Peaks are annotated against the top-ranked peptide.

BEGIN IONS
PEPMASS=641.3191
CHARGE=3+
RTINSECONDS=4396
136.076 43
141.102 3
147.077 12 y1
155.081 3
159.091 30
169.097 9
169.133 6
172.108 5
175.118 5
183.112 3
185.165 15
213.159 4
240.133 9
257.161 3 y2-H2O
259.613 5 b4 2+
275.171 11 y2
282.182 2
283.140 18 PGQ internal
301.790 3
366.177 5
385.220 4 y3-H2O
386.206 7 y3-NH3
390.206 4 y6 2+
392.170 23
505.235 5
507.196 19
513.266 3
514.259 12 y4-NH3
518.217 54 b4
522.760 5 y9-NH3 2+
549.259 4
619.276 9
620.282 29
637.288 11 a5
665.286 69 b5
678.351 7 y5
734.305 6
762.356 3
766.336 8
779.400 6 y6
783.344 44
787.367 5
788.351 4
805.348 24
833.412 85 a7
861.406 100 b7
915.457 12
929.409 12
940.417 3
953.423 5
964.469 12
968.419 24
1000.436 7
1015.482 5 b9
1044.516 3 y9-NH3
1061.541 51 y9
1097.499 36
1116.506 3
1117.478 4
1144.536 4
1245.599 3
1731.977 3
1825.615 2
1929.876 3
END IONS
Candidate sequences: {"C[+39.9949]AFRFPVPGQTFQQKQ": "moderate, 70%", "another sequence or form": "very weak, 30%"}

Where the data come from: Derived from Sordaria macrospora. Experimental condition: strain: R19027 (wild type); genotype: wild type; genome: PRJNA391581; material: mycelium; time: 7 days; medium: BMM liquid medium; method: trypsin digestion, pH 8. The proteins had been digested by trypsin.